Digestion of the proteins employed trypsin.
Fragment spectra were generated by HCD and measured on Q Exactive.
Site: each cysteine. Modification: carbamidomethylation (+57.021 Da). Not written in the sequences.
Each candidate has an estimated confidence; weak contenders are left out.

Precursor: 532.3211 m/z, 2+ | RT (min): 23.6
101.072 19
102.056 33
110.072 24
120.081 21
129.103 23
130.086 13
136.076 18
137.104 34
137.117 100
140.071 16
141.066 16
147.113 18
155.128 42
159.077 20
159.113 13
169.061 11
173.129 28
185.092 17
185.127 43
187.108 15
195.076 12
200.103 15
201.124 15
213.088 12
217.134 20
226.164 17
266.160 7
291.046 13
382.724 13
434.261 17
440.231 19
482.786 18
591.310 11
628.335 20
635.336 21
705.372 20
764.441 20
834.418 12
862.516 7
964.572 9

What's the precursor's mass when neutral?
Subtract 1.00728 from the m/z and multiply the result by 2: 1062.628 Da.

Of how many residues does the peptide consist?
10 amino acid residues.

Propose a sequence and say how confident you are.
VSIK(+8)ESSVAK(+8), probability 0.99

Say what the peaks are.
137.117 = y1-H2O | 155.128 = y1 | 102.056 = imm. E | 628.335 = y6 | 764.441 = y7 | 482.786 = y9(2+) | 226.164 = y2 | 187.108 = b2 | 382.724 = y7(2+) | 159.113 = a2 | 964.572 = y9

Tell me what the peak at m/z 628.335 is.
The peak at m/z 628.335 is the ion y6, which here means the last 6 residues (ESSVAK), charge 1+.

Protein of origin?
MOB-like protein phocein (MOB4, Q9Y3A3, Homo sapiens), residues 146 to 155.

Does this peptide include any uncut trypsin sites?
Zero missed sites.